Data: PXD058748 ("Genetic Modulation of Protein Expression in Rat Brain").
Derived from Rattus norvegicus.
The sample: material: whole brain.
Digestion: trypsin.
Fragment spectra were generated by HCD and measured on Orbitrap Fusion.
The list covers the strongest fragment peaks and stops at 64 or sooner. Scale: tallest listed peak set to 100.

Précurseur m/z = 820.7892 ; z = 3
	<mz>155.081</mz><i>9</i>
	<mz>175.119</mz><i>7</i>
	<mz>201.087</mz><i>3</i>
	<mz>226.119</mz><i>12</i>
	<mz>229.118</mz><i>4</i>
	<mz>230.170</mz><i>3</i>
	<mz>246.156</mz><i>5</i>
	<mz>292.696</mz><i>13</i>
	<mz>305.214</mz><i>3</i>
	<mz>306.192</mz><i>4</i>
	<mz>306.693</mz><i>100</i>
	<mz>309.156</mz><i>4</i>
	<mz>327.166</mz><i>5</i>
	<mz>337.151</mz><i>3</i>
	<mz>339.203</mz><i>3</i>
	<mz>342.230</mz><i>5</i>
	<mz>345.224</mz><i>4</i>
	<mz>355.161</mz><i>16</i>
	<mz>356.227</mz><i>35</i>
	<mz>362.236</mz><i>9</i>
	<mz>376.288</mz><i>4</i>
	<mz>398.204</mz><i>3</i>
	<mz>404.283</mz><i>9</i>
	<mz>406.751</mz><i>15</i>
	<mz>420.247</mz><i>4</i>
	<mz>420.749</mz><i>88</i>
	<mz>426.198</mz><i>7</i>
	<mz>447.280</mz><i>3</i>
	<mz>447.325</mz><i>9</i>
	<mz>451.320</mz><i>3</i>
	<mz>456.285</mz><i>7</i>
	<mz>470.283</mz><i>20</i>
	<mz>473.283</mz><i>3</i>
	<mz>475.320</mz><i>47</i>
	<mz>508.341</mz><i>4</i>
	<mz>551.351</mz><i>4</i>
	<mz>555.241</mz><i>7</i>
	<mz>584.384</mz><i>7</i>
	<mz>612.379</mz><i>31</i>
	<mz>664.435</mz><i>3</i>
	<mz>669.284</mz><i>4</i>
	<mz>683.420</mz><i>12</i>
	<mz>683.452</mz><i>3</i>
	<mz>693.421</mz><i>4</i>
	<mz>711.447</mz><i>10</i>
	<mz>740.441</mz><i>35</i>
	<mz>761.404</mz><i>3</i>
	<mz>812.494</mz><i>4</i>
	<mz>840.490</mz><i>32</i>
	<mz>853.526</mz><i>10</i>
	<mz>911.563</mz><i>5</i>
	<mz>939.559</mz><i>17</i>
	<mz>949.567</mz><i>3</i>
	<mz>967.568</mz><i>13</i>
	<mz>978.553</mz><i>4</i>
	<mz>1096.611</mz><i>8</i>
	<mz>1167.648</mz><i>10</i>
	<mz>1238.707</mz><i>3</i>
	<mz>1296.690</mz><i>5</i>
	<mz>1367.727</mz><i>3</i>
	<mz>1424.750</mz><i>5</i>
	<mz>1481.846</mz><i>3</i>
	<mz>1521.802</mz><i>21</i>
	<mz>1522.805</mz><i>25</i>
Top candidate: (tmtpro)-GIHVEVPGAEAENLGPLQVAR (secure, 99%)
Mods: a TMTpro tag on the N-terminus
Molecular formula: C102[13C]7H179N29[15N]2O33
Precursor error: +0.0 ppm
Share of listed intensity explained: 85%
Protein: Electron transfer flavoprotein subunit beta (Etfb, Q68FU3)
Organism: Rattus norvegicus
Fragment assignments:
ion	m/z
y1	175.119
y2	246.156
y3	345.224
y4	473.283
y6	683.420
y7	740.441
y8	853.526
y9	967.568
y10	1096.611
y11	1167.648
y12	1296.690
y13	1367.727
y14	1424.750
y15	1521.802
y15^2+	761.404
b1	362.236
b2	475.320
b3	612.379
b3^2+	306.693
b4	711.447
b4^2+	356.227
b5	840.490
b5^2+	420.749
b6	939.559
b6^2+	470.283
a2	447.325
a3	584.384
a4	683.452
a5	812.494
a6	911.563
PG internal	155.081
AE internal	201.087
PGA internal	226.119
VE internal	229.118
PLQ internal	339.203
PGAE internal	355.161
PGAEA internal	426.198
PGAEAE internal	555.241
cleaved tag	305.214
y15 13C	1522.805